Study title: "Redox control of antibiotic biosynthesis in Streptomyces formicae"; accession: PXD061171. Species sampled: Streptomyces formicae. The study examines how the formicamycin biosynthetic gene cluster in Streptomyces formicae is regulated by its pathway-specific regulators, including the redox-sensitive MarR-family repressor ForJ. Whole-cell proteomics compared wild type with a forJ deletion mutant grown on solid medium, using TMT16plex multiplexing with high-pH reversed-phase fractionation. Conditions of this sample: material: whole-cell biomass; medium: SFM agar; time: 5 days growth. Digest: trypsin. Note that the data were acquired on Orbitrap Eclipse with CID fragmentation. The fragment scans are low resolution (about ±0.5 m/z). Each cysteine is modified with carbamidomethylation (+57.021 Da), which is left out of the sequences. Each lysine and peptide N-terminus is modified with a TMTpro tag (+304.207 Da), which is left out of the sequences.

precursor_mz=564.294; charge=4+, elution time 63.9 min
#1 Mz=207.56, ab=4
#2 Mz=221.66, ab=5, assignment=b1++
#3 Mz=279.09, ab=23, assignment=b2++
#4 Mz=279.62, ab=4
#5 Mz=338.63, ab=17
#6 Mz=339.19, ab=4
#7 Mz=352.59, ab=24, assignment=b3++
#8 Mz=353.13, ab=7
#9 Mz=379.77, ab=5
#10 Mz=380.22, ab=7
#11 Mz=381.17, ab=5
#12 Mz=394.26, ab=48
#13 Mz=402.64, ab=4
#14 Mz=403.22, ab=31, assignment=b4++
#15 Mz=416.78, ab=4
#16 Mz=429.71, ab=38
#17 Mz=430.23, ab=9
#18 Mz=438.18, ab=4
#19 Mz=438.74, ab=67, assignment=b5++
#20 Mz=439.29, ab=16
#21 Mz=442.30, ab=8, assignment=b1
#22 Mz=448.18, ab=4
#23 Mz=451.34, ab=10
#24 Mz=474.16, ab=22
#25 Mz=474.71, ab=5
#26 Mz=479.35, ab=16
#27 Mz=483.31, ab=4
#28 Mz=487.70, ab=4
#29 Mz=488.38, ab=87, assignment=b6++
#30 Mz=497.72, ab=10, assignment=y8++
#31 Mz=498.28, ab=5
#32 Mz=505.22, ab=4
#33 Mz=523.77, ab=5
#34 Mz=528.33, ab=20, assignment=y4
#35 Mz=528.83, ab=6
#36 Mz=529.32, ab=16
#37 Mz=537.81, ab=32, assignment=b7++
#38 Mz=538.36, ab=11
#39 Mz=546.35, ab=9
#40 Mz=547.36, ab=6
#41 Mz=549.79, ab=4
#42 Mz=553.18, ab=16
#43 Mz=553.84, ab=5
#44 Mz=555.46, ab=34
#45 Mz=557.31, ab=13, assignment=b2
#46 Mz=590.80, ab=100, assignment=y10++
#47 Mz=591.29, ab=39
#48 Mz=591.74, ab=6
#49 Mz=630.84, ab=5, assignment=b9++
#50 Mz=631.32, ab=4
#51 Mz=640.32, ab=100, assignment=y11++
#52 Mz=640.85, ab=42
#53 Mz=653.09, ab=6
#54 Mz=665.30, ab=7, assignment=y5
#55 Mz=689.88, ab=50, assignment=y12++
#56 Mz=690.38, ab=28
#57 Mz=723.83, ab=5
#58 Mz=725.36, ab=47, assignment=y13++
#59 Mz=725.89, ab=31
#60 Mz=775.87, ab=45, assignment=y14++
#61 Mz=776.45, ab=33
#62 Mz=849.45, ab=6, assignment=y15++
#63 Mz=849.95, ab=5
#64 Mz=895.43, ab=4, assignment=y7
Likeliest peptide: HDFTAVVGEVTEHPQQR (very high, 99%)
Chemical formula: C92[13C]7H153N27[15N]2O31
Monoisotopic mass: 2253.1463 Da
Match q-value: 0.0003
Order not fixed by the main ion series: G8-E9, T11-E12, P14-R17